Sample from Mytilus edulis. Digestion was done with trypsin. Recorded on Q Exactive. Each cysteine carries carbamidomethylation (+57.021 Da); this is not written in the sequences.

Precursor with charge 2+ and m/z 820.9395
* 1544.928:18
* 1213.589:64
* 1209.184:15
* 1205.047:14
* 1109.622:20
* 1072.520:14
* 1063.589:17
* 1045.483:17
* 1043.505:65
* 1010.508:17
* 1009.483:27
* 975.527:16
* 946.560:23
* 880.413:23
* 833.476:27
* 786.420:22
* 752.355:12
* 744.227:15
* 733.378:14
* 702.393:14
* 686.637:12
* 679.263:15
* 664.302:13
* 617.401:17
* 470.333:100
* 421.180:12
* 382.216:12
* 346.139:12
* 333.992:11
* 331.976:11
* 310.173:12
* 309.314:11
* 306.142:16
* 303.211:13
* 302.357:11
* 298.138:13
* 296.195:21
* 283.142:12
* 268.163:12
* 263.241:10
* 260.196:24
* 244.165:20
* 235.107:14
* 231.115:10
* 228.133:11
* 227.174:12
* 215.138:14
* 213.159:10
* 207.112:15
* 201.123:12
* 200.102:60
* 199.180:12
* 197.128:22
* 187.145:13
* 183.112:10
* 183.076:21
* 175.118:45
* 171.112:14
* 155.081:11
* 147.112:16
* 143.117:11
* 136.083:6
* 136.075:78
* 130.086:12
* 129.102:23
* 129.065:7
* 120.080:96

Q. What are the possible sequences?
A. AQFGQYLSEFPLIK - 99%

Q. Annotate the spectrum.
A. 120.080 (imm F), 129.102 (y1-18), 130.086 (y1-17), 136.075 (imm Y), 147.112 (y1), 183.076 (b2-17), 200.102 (b2), 260.196 (y2), 470.333 (y4), 617.401 (y5), 833.476 (y7), 946.560 (y8), 1109.622 (y9)

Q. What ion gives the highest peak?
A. That's y4 at m/z 470.333, in other words the last 4 residues (PLIK), charge 1+.